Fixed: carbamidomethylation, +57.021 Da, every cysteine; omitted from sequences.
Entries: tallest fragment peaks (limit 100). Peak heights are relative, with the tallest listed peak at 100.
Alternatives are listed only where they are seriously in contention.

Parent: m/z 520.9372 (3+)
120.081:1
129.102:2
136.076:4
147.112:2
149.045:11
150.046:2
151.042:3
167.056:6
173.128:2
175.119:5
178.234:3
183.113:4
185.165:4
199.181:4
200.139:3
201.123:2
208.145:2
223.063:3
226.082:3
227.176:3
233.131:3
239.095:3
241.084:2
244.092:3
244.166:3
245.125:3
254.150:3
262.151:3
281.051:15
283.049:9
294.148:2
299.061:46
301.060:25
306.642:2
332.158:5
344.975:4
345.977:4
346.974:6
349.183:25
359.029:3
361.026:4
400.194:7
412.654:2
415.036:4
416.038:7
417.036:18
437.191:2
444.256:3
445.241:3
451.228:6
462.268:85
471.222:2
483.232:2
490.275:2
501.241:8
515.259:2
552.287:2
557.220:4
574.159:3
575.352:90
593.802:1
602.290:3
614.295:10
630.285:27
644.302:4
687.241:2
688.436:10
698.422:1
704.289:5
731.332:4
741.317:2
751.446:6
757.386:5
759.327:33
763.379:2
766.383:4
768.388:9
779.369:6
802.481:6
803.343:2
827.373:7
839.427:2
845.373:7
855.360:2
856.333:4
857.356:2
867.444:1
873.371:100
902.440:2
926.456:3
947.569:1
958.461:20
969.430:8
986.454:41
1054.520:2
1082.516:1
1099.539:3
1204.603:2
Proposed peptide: RQDTEENIILSSR
How sure: confident, 99%
PTMs: none
Molecular formula: C63H109N21O25
Monoisotopic mass: 1559.7903 Da
Error: -0.4 ppm
Intensity explained: 63%
Cleavages seen: 10 of 12
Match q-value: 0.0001
Observed mass: 1559.790 Da
Labelled peaks: int LS-CO at 173.13, y1 at 175.12, int LS-H2O at 183.11, int II-CO at 199.18, int LS at 201.12, int II at 227.18, int QD at 244.09, y2-NH3 at 245.13, y2 at 262.15, b5-H2O++ at 306.64, y3-NH3 at 332.16, y3 at 349.18, b3 at 400.19, b7++ at 437.19, y4-H2O at 444.26, y4-NH3 at 445.24, y4 at 462.27, b4-H2O at 483.23, b4 at 501.24, precursor-NH3+++ at 515.26, y5 at 575.35, a5 at 602.29, b5 at 630.29, y6 at 688.44, a6 at 731.33, b6-H2O at 741.32, b6 at 759.33, y7 at 802.48, a7 at 845.37, b7-H2O at 855.36, b7 at 873.37, a8 at 958.46, b8-NH3 at 969.43, b8 at 986.45, b9-NH3 at 1082.52, b9 at 1099.54

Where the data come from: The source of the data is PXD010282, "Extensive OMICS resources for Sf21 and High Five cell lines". The study's record names Spodoptera frugiperda and Trichoplusia ni. Experimental condition: strain: High Five; material: cells; extract: tryptic peptides, high pH reversed-phase prefractionated; method: MaxQuant Andromeda peak list, HCD FTMS. The proteins were cleaved with trypsin. Where isotope peaks gave a fragment's charge, it was converted to its singly charged m/z.